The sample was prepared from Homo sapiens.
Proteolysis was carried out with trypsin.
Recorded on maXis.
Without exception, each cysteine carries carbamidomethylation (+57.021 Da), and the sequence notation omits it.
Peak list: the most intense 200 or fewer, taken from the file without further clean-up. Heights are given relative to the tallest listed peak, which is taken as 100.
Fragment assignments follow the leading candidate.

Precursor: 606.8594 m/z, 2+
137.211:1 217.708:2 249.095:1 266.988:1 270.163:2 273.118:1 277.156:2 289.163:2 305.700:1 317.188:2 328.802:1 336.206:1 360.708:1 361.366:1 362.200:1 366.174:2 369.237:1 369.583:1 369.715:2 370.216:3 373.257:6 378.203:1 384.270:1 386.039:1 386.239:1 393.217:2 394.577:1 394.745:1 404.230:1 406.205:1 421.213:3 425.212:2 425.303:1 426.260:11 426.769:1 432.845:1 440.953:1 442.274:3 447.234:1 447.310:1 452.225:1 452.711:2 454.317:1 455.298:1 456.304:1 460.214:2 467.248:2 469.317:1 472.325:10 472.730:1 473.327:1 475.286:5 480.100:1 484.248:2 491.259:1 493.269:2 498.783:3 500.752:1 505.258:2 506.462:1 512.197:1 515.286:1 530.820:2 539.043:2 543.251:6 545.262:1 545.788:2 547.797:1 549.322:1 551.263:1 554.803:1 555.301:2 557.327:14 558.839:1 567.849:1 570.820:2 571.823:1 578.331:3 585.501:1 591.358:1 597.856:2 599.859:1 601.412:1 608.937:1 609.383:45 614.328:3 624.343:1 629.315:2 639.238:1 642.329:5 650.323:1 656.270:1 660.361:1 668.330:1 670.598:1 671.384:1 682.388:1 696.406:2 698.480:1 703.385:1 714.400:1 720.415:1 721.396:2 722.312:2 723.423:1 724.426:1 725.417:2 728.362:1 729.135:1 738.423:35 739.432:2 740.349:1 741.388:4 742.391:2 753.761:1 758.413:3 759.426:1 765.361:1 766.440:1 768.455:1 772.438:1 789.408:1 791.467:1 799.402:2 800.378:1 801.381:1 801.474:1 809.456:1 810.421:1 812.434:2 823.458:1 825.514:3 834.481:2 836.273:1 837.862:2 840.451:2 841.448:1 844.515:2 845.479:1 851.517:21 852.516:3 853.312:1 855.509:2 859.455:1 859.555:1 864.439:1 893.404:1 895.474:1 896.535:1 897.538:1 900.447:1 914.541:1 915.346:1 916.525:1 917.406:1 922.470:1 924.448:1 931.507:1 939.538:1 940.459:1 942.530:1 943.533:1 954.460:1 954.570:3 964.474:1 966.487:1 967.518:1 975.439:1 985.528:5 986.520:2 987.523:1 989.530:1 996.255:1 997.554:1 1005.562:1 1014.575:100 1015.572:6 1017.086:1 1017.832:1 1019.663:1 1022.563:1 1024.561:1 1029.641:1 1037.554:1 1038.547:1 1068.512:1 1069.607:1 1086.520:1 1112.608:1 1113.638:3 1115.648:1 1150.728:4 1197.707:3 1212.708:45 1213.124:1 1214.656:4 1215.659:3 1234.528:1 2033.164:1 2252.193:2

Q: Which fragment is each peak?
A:
- y3 +VVR, 373.257
- y4 +V, 472.325
- y5 +H, 609.383
- y6 +E, 738.423
- y6++, 369.715
- y7 +L, 851.517
- y7++, 426.260
- y8 +Y, 1014.575
- y9 +V, 1113.638
- y9++, 557.327
- b4, 475.286
- b6 +EH, 741.388
- b7 +V, 840.451
- b8 +V, 939.538
- y4-H2O, 454.317
- y4-NH3, 455.298
- y6-H2O, 720.415
- y6-NH3, 721.396
- y6-H2O++, 360.708
- y7-NH3, 834.481
- y8-NH3, 997.554
- y8-H2O++, 498.783
- b6-H2O++, 362.200
- precursor-H2O++, 597.856
- precursor, 1212.708
- internal YL, 277.156
- internal EHV, 366.174
- y4-NH3 isotope, 456.304
- y4 isotope, 473.327
- y6 isotope, 739.432
- b6 isotope, 742.391
- b7 isotope, 841.448
- y7 isotope, 852.516
- y8 isotope, 1015.572

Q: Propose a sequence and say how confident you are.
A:
#1 VVYLEHVVVR (almost certain, 99%)